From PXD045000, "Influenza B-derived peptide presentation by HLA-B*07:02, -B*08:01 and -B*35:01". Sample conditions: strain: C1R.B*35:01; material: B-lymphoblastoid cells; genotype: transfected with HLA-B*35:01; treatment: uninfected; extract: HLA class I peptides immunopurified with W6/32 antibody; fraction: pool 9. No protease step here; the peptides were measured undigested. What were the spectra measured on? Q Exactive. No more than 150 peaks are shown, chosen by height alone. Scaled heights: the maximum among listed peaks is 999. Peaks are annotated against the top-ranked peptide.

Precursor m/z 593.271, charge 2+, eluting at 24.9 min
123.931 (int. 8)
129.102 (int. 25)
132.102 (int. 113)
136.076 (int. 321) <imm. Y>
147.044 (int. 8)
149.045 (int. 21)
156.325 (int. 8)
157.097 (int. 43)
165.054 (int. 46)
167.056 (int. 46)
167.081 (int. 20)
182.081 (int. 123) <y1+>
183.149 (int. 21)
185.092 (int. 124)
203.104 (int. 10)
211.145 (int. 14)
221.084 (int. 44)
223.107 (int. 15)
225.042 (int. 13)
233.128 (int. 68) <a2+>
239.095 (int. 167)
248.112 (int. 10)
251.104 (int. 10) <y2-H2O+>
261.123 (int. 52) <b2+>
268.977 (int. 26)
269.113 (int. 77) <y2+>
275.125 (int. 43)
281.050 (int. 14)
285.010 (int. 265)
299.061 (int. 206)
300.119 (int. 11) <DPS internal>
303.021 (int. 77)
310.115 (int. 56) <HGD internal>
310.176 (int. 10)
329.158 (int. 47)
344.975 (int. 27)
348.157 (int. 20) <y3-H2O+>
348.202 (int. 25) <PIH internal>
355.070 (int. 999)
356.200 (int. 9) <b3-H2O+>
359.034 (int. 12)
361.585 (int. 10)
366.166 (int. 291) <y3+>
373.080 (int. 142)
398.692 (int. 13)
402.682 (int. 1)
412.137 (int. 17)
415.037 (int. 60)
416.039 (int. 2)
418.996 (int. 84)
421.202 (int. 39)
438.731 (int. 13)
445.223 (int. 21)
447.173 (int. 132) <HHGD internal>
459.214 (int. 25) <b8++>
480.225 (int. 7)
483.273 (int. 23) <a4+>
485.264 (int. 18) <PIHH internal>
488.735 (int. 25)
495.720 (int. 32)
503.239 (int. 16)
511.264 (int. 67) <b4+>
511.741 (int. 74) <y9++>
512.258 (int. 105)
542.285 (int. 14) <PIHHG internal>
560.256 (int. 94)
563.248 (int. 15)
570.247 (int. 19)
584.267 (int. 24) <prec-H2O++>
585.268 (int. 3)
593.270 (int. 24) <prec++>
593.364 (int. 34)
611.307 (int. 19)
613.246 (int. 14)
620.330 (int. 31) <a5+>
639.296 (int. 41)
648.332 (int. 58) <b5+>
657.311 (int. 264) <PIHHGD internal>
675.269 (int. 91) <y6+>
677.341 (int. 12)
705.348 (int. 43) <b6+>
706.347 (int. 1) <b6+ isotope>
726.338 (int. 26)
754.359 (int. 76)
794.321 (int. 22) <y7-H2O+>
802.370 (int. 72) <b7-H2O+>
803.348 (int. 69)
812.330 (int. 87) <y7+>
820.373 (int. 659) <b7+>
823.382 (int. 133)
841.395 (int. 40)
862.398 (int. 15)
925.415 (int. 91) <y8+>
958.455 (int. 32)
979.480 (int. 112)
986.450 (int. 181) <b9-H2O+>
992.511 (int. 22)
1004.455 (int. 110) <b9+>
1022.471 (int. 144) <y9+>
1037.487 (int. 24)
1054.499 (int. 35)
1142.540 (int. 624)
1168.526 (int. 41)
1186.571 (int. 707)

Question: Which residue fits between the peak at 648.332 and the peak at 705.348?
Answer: Here the gap is 57.016, a match for glycine (G) with its residue mass of 57.021.

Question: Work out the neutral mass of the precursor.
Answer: Neutral mass: 1184.527 Da; formula: (m/z − 1.00728) × 2.

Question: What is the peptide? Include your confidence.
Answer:
1. YPIHHGDPSY (confidence 99%)

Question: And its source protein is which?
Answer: Neurofibromin (NF1, P21359), residues 2476 to 2485.

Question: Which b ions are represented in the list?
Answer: b2, b4, b5, b6, b7, b8 and b9.

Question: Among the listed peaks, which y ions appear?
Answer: y1, y2, y3, y6, y7, y8 and y9.